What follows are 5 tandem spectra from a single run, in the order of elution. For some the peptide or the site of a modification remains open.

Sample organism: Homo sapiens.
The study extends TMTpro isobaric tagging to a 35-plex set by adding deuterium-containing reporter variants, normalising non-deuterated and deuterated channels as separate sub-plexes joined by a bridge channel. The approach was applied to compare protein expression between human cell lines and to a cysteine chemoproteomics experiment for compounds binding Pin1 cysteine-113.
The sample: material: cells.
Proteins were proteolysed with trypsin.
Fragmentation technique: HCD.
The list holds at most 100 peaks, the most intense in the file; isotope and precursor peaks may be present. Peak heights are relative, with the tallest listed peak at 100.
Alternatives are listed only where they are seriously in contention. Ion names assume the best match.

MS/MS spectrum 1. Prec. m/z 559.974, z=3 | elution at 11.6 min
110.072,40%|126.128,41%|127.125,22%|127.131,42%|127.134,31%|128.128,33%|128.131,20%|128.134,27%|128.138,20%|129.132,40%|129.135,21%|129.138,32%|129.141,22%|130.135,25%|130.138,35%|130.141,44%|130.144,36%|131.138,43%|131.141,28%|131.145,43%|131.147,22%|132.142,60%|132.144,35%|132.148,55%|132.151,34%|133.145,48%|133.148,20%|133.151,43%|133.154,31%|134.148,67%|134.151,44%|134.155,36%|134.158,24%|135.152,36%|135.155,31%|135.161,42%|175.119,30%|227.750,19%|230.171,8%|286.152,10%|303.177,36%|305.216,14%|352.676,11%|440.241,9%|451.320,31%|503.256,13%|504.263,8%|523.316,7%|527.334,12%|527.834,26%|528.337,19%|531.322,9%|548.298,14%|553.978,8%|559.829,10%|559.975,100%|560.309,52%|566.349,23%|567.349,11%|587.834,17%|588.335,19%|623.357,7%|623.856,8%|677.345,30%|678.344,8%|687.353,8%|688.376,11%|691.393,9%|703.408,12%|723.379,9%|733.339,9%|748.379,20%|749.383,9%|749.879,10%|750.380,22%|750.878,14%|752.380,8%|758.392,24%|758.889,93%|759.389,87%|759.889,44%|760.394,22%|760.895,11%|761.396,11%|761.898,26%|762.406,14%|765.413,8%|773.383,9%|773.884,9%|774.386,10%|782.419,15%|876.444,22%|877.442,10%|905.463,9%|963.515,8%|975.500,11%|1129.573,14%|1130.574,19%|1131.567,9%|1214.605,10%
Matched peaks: precursor+++ = 559.975, reporter ion = 134.148, reporter ion = 132.142, reporter ion = 132.148, precursor+++ isotope = 560.309, reporter ion = 133.145, reporter ion = 134.151, reporter ion = 130.141, reporter ion = 131.138, reporter ion = 131.145, reporter ion = 133.151, reporter ion = 135.161, reporter ion = 127.131, reporter ion = 126.128, H immonium = 110.072, reporter ion = 129.132, reporter ion = 135.152, reporter ion = 134.155, reporter ion = 130.144, reporter ion = 130.138, reporter ion = 132.144, reporter ion = 132.151, reporter ion = 128.128, reporter ion = 129.138, reporter ion = 133.154, y1 = 451.320, reporter ion = 135.155, reporter ion = 127.134, b3 = 677.345, reporter ion = 131.141, reporter ion = 128.134, reporter ion = 130.135, reporter ion = 134.158, y2 = 566.349, reporter ion = 129.141, b5 = 876.444, reporter ion = 127.125, reporter ion = 131.147, reporter ion = 129.135, reporter ion = 128.131, b4 = 748.379, reporter ion = 133.148, reporter ion = 128.138, b2 = 548.298, whole tag = 305.216, y3 = 703.408, b6 = 975.500, y2 isotope = 567.349, b5 isotope = 877.442, b4 isotope = 749.383, b3 isotope = 678.344, precursor-H2O+++ = 553.978
Ranked matches: {"(+304.21)-NEEAQVHDK(+304.21)": 0.95}
Formula: C59[13C]14H118N16[15N]4O24
Cleavages seen: 7 of 8
Taxon: Homo sapiens

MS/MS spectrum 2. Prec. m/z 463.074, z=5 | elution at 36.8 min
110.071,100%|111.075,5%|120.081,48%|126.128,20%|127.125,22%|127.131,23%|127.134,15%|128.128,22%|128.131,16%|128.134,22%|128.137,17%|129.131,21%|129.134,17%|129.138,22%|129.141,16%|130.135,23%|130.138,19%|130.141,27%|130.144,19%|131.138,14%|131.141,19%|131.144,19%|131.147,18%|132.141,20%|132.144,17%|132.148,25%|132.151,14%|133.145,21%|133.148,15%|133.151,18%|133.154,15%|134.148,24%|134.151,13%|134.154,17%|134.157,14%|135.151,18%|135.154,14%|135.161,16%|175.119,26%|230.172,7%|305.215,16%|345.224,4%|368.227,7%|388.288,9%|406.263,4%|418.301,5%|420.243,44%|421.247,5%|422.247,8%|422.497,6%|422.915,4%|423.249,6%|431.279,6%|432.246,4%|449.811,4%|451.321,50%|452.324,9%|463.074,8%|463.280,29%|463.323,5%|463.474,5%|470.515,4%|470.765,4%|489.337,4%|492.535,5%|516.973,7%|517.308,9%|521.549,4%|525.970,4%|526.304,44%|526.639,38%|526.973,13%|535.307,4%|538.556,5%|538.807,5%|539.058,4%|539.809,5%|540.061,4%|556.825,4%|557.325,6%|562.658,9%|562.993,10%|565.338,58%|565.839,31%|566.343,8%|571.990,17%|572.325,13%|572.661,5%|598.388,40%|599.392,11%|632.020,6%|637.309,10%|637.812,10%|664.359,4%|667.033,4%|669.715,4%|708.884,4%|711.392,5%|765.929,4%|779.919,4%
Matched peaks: none
Ranked matches: unassigned

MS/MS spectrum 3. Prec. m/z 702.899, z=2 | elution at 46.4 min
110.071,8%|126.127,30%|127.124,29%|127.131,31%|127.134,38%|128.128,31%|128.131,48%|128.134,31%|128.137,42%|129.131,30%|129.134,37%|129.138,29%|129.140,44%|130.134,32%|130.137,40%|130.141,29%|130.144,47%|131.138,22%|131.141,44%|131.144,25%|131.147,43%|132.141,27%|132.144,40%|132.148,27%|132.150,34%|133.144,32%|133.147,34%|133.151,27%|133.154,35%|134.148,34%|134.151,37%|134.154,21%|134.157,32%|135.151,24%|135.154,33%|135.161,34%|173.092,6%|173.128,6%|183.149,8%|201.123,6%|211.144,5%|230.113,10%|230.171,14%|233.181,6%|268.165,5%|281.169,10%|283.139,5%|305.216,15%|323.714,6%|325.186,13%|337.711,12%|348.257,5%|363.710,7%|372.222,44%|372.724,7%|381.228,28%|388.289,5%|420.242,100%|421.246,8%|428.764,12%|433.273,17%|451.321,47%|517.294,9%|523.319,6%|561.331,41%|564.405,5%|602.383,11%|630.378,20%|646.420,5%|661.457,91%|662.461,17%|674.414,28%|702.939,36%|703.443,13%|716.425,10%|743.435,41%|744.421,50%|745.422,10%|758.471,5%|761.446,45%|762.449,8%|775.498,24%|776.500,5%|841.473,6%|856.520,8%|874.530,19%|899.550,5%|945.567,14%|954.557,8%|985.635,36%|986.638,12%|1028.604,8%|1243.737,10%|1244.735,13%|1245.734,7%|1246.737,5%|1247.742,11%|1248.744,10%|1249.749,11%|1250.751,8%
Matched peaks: none
Ranked matches: no confident match
Several fragments fit a peptide of similar m/z: (+304.21)-DPLNPIK(+304.21) [z=2] - y1 = 451.321, b2 = 517.294, y2 = 564.405, b3 = 630.378, y3 = 661.457, b4 = 744.421, y4 = 775.498, b5 = 841.473, b6 = 954.557, y6 = 985.635

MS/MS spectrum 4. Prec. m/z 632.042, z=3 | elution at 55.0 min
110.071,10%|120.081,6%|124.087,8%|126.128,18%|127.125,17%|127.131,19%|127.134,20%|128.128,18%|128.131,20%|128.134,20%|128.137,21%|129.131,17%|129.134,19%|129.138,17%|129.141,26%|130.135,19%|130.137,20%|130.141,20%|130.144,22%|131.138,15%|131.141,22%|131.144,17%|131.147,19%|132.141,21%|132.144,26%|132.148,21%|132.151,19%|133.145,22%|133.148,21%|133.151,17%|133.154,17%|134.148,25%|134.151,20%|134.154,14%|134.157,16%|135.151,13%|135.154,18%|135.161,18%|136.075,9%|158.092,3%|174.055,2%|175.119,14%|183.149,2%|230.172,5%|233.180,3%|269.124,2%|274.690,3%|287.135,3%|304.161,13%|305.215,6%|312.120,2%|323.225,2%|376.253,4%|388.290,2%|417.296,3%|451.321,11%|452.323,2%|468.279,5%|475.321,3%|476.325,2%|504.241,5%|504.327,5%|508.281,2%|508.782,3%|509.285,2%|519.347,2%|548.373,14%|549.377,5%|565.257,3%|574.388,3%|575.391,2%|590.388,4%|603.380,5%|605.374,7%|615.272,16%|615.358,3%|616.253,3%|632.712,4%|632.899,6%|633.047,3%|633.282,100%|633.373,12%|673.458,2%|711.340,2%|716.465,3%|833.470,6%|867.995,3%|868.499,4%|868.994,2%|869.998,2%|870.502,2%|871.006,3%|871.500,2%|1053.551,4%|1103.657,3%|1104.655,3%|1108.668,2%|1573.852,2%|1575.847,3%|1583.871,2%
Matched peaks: none
Ranked matches: no reliable match

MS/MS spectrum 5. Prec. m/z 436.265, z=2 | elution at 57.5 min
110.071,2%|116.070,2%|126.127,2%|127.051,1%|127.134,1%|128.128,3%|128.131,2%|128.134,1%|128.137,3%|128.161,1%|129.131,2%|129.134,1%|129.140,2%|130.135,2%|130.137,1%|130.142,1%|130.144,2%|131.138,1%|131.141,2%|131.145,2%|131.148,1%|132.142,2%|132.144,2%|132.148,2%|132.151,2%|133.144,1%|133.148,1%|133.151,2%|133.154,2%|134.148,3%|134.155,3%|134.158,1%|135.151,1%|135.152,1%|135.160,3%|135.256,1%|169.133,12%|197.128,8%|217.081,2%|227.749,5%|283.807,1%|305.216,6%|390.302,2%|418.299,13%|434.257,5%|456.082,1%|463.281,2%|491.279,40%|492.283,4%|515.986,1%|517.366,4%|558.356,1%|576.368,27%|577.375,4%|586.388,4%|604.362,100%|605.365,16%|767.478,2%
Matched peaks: none
Ranked matches: unassigned